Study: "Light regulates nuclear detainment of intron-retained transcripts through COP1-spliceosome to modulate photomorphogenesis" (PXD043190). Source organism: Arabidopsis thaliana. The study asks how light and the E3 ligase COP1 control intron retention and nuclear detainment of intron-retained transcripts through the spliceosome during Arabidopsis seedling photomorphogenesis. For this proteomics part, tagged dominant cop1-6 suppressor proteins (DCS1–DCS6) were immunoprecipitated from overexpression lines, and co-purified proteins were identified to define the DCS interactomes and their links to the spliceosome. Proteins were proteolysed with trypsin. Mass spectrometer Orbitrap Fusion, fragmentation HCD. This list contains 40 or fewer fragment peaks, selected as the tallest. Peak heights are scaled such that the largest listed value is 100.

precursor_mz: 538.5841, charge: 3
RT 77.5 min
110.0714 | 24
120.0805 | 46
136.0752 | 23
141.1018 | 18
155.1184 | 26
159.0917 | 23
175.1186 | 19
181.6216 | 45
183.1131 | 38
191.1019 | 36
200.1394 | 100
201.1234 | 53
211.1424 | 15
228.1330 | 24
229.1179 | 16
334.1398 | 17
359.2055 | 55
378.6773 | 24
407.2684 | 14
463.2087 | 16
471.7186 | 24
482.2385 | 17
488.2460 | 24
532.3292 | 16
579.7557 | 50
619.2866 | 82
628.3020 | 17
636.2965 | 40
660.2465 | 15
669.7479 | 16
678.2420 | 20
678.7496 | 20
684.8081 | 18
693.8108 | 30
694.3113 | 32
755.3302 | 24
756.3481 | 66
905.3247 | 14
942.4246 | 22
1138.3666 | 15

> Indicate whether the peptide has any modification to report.
No, none.

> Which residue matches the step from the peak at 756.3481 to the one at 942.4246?
The gap equals 186.0765 and corresponds to tryptophan (W), which has a residue mass of 186.0793.

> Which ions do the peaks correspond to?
{"175.1186": "y1", "359.2055": "y3", "488.2460": "y4", "619.2866": "y5", "756.3481": "y6", "378.6773": "y6 2+", "942.4246": "y7", "471.7186": "y7 2+", "579.7557": "y9 2+", "636.2965": "y10 2+", "693.8108": "y11 2+", "228.1330": "b2", "463.2087": "y7-NH3 2+", "684.8081": "y11-H2O 2+", "200.1394": "a2", "183.1131": "internal-LS-H2O", "201.1234": "internal-LS", "229.1179": "internal-LD", "110.0714": "immonium H", "159.0917": "immonium W", "694.3113": "y11 2+ isotope"}

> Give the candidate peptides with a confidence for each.
- NLDLSEWHMEPSR, confident

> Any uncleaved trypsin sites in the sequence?
It has none.

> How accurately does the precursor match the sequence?
Theory gives m/z 538.5841; the error is then 0.0 ppm.